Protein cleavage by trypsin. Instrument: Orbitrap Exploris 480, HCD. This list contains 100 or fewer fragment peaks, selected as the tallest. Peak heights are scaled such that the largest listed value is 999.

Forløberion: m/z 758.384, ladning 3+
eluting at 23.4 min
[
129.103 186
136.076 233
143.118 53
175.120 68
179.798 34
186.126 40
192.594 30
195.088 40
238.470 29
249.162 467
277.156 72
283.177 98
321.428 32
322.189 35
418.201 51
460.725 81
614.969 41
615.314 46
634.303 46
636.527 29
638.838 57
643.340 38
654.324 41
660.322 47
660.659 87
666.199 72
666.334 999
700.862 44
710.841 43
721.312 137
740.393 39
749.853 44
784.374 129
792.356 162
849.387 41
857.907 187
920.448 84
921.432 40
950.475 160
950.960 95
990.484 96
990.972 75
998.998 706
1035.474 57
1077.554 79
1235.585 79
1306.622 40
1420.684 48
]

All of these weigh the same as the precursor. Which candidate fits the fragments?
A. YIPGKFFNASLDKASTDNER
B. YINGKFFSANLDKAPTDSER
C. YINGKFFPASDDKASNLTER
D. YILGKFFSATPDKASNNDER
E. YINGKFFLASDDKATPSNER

Candidate A, YIPGKFFNASLDKASTDNER. Matches (b and y ions) = 16 for A, 3 for B, 5 for C, 3 for D and 4 for E.

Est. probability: 0.99
Marked peaks:
666.334 → y18+++
998.998 → y18++
249.162 → a2
136.076 → imm. Y
857.907 → y15++
792.356 → y7
950.475 → y17++
721.312 → y6
784.374 → y14++
283.177 → int PGK
990.484 → y18-NH3++
920.448 → y8
460.725 → y8++
1235.585 → y11
277.156 → b2
175.120 → y1
1035.474 → y9
418.201 → y3
1420.684 → y13
710.841 → y13++
849.387 → y15-NH3++
186.126 → int GK
1306.622 → y12